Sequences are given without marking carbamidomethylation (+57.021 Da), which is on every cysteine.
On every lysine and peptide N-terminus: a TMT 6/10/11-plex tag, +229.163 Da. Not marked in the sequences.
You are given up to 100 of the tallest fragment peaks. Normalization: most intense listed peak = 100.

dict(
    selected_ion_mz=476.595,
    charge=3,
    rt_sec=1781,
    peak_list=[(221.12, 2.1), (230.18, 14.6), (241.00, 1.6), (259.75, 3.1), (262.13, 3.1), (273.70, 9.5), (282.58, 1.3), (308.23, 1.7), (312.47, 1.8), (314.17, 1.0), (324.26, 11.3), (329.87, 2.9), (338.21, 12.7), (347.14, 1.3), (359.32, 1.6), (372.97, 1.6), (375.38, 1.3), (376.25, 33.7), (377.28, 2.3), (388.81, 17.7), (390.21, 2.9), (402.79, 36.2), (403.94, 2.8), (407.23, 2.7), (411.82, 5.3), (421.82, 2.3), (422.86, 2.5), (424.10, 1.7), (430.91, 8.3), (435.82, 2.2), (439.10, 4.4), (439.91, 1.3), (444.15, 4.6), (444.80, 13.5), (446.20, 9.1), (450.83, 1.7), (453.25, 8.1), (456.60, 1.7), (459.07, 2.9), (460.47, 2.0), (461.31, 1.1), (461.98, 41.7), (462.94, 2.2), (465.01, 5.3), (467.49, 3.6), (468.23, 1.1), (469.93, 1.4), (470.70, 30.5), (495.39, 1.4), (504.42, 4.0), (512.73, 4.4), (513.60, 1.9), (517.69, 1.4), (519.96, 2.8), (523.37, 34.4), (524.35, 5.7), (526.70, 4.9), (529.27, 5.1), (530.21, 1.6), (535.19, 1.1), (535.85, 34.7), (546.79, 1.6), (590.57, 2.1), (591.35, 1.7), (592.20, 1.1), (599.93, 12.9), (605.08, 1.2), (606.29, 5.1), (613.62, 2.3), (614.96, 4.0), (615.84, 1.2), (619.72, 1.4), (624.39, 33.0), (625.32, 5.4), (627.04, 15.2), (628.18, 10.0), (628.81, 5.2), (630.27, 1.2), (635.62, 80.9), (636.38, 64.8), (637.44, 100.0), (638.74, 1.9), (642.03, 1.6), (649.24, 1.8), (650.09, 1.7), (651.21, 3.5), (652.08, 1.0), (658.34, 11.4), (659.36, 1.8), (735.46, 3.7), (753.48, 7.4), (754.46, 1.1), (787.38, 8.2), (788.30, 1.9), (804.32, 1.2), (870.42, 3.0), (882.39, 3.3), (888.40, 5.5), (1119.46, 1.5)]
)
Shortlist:
1. CREETFK (confidence 0.99)
Modified residues: only the fixed ones; Molecular formula: C56[13C]8H104N14[15N]2O18S; Monoisotopic mass: 1426.7644 Da; From protein: Centrosomal protein of 170 kDa (CEP170, Q5SW79); Position in protein: 776-782; Residues the ladder does not order: none
Identified fragments: 273.70 b2++; 338.21 b3++; 376.25 y1; 390.21 b1; 402.79 b4++; 453.25 b5++; 470.70 precursor-H2O+++; 519.96 y6++; 523.37 y2; 524.35 y2 M+1; 526.70 b6++; 529.27 b2-NH3; 530.21 b2-NH3 M+1; 606.29 y3-H2O; 624.39 y3; 625.32 y3 M+1; 658.34 b3-NH3; 659.36 b3-NH3 M+1; 735.46 y4-H2O; 753.48 y4; 754.46 y4 M+1; 787.38 b4-NH3; 788.30 b4-NH3 M+1; 882.39 y5

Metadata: organism=Homo sapiens. Sample details: fraction: 17. The sample was digested using trypsin. Spectra from Orbitrap Fusion Lumos, fragmentation method CID. The fragment scans are low resolution (about ±0.5 m/z).